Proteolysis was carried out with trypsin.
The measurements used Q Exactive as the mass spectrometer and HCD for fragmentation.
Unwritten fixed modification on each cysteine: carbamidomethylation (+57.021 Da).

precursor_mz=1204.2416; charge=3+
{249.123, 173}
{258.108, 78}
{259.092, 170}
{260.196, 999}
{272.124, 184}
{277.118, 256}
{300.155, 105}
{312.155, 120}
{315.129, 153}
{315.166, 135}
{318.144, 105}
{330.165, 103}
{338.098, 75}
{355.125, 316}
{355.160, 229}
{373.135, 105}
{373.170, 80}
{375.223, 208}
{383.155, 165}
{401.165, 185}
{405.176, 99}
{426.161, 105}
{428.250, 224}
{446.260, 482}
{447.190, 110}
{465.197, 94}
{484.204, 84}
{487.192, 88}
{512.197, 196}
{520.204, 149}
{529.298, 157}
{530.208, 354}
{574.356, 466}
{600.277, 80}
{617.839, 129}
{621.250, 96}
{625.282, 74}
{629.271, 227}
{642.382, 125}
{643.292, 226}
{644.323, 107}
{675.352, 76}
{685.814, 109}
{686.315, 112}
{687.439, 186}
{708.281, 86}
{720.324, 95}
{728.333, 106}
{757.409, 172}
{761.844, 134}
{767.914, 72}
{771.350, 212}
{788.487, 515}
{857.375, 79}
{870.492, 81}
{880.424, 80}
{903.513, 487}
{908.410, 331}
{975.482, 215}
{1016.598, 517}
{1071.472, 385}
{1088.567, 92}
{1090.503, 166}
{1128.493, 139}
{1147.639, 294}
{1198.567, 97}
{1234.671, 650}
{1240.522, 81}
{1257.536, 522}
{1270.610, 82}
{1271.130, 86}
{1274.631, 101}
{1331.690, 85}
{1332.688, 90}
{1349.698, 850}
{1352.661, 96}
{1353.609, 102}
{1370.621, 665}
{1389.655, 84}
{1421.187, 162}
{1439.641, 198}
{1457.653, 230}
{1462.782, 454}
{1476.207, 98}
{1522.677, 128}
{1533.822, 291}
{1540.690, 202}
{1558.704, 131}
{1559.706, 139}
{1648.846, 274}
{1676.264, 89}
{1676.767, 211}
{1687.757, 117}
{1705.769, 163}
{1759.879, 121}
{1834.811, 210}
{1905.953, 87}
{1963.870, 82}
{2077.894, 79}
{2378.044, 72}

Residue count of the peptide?
Its length is 32 residues.

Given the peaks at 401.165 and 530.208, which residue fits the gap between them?
The interval measures 129.043 and matches glutamate (E), residue mass 129.043.

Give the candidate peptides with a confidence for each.
N[Deamidated]GVEEIQHYGELSTFEQDALDSMLDTLKADIK - near certain, 99%

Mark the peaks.
249.123 int. TF | 258.108 int. EQ | 259.092 int. EE | 260.196 y2 | 272.124 b3 | 277.118 int. FE | 300.155 int. GEL | 312.155 int. ELS-18 | 315.129 int. QDA | 315.166 int. KAD | 330.165 int. ELS | 355.125 int. EQD-18 | 373.135 int. EQD | 373.170 a4 | 375.223 y3 | 383.155 b4-18 | 401.165 b4 | 405.176 int. FEQ | 428.250 y4-18 | 446.260 y4 | 447.190 int. LDSM | 465.197 int. STFE | 487.192 int. HYGE | 512.197 b5-18 | 520.204 int. FEQD | 530.208 b5 | 574.356 y5 | 617.839 y11^2+ | 625.282 b6-18 | 629.271 b11^2+ | 643.292 b6 | 675.352 y12^2+ | 685.814 b12^2+ | 686.315 b12^2+ 13C | 687.439 y6 | 720.324 b13-18^2+ | 771.350 b7 | 788.487 y7 | 903.513 y8 | 908.410 b8 | 1016.598 y9 | 1071.472 b9 | 1128.493 b10 | 1147.639 y10 | 1198.567 precursor-17^3+ | 1234.671 y11 | 1257.536 b11 | 1331.690 y12-18 | 1332.688 y12-18 13C | 1349.698 y12 | 1370.621 b12 | 1439.641 b13-18 | 1457.653 b13 | 1462.782 y13 | 1476.207 y26-17^2+ | 1533.822 y14 | 1540.690 b14-18 | 1558.704 b14 | 1559.706 b14 13C | 1648.846 y15 | 1676.264 b30^2+ | 1676.767 b30^2+ 13C | 1687.757 b15-18 | 1705.769 b15 | 1759.879 y16-17 | 1834.811 b16 | 1905.953 y17 | 2077.894 b18